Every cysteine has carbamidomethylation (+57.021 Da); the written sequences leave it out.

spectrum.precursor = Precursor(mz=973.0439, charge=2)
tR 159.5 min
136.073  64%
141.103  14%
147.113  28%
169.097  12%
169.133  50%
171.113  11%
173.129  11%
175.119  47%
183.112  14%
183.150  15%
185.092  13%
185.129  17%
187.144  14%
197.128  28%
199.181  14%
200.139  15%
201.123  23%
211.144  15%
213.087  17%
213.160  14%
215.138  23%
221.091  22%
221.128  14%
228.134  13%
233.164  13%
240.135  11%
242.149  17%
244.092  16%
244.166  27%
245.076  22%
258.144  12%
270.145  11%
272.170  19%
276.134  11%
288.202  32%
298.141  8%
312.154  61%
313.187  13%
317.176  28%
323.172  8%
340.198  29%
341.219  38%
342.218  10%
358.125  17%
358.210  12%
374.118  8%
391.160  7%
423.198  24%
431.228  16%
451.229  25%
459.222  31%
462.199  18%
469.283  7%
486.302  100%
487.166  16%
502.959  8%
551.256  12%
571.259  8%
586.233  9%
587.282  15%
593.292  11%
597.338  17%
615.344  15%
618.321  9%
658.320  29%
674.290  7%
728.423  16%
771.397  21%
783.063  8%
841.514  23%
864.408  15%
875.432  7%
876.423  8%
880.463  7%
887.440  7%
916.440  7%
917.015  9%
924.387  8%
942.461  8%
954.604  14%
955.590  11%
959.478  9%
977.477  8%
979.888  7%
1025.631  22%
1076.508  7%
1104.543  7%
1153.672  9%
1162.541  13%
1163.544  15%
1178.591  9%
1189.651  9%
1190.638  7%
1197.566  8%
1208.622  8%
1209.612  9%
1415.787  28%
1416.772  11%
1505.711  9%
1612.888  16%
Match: YGLPVDFQAILLEPNKK
Probability correct: 99%
PTMs: none; Elemental formula: C92H145N21O25; Error: +0.6 ppm; Species: Schistosoma mansoni; Order not shown by the fragments: Y1-G2, L3-P4, D6-Q8, P14-K16
Peaks accounted for:
m/z 136.073: Imm-Y
m/z 147.113: y1
m/z 221.091: b2
m/z 312.154: internal PVD
m/z 313.187: internal QAI
m/z 340.198: internal PNK
m/z 391.160: internal DFQ
m/z 431.228: b4
m/z 459.222: internal PVDF
m/z 462.199: internal DFQA
m/z 486.302: y4
m/z 587.282: internal PVDFQ
m/z 597.338: y5-H2O
m/z 615.344: y5
m/z 658.320: internal PVDFQA
m/z 728.423: y6
m/z 841.514: y7
m/z 954.604: y8
m/z 1025.631: y9
m/z 1415.787: y12

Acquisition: Organism: Schistosoma mansoni. Recorded for this sample: material: male posterior third (back end); time: adult, 45 days after mouse infection; sex: male. Proteins were subjected to digestion with trypsin.